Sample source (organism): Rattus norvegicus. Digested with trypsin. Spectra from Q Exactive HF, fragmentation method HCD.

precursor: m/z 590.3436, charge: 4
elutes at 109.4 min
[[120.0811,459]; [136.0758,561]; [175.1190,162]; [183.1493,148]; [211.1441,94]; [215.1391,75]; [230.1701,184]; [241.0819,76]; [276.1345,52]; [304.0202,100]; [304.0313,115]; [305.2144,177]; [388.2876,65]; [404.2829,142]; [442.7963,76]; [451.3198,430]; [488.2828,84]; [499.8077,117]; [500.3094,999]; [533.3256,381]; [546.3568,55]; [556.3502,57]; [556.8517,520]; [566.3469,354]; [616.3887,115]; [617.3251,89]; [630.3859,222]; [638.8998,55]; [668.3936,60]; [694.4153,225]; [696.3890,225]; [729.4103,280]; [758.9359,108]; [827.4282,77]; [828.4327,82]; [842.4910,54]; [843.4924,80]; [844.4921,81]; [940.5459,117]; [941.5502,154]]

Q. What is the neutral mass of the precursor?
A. Neutral mass = 4 × (m/z − 1.00728) = 2357.345 Da.

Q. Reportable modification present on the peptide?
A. Yes, this peptide has a TMTpro tag on the N-terminus, a TMTpro tag on K2 and a TMTpro tag on K11.

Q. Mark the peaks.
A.
- y1 +K(tmtpro), 451.3198
- y2 +D, 566.3469
- y3 +Y, 729.4103
- y4 +I, 842.4910
- b2++ +(tmtpro)-FK(tmtpro), 442.7963
- b3++ +D, 500.3094
- b4++ +I, 556.8517
- b5++ +F, 630.3859
- b6++ +Q, 694.4153
- b7++ +E, 758.9359
- int(FQ), 276.1345
- imm. F, 120.0811
- imm. Y, 136.0758
- tag ion, 305.2144

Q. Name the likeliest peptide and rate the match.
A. (tmtpro)-FK(tmtpro)DIFQEIYDK(tmtpro) [firm]

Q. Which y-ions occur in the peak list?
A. y1, y2, y3 and y4.

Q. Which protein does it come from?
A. Isocitrate dehydrogenase [NADP] cytoplasmic (Idh1, P41562), residues 223 to 233; the same sequence is also encoded elsewhere (other genes: 1).

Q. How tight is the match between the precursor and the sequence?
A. Theoretical m/z 590.3436; mass error 0.0 ppm.

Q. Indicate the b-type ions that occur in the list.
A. b2, b3, b4, b5, b6 and b7.